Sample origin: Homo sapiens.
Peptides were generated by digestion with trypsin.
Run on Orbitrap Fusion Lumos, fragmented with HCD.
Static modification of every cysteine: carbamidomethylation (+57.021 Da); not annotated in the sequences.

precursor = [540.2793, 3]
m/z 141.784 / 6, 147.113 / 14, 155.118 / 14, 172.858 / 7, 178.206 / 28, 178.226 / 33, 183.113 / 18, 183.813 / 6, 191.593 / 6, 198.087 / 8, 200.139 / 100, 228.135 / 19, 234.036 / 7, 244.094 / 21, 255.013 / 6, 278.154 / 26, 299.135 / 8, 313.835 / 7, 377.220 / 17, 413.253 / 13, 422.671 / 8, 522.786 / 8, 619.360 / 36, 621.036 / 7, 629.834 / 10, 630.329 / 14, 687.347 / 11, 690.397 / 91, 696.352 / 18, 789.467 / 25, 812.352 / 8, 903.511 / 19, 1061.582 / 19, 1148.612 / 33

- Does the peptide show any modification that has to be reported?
  Yes. Modification list: a diglycine remnant of ubiquitin on K11.

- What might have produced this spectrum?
  1. NLDQSGTNVAK[GG]VMK (prob. 0.99)

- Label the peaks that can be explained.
  y(1) 147.113; a(2) 200.139; b(2) 228.135; int. DQ 244.094; y(2) 278.154; y(3) 377.220; int. VAK[GG] 413.253; y(9)-NH3^2+ 522.786; y(4) 619.360; y(11)-H2O^2+ 629.834; y(11)-NH3^2+ 630.329; y(12)-H2O^2+ 687.347; y(5) 690.397; y(12)^2+ 696.352; y(6) 789.467; b(8)-H2O 812.352; y(7) 903.511; y(9) 1061.582; y(10) 1148.612

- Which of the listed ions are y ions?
  y1, y2, y3, y4, y5, y6, y7, y9, y10 and y12.

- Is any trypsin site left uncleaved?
  Missed cleavages: none.

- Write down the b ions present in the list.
  b2.